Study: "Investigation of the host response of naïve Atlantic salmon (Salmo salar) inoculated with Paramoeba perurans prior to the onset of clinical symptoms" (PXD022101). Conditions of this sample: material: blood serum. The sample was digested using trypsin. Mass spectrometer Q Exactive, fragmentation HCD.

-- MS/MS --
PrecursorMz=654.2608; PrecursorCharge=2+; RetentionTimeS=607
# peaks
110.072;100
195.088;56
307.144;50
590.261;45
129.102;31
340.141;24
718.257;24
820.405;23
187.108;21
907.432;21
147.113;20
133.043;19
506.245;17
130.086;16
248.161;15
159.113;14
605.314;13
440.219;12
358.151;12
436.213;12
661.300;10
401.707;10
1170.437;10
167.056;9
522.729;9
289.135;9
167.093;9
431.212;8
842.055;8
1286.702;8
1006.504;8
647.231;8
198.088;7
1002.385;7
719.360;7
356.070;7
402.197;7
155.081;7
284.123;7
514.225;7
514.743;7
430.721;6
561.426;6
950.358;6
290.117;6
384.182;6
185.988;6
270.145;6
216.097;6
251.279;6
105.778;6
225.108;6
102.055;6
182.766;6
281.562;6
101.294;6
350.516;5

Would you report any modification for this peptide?
Yes. On the peptide: carbamidomethylation on C4 and carbamidomethylation on C10.

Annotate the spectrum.
m/z 147.113: y1 +K
m/z 307.144: y2 +C(+57.02)
m/z 590.261: y5 +PGE
m/z 661.300: y6 +A
m/z 950.358: y8 +C(+57.02)E
m/z 195.088: b2 +HG
m/z 358.151: b3 +Y
m/z 647.231: b5 +C(+57.02)E
m/z 718.257: b6 +A
m/z 129.102: y1-H2O
m/z 130.086: y1-NH3
m/z 289.135: y2-H2O
m/z 290.117: y2-NH3
m/z 340.141: b3-H2O
m/z 167.093: a2
m/z 155.081: internal PG
m/z 284.123: internal PGE
m/z 102.055: immonium E
m/z 110.072: immonium H
m/z 133.043: immonium C(cam)

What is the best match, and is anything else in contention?
HGYC(+57.02)EAPGEC(+57.02)K
Confidence: 99%

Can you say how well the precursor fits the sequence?
The calculated m/z comes out at 654.2608, for an error of 0.0 ppm.

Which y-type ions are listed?
y1, y2, y5, y6 and y8.

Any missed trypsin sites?
It has none.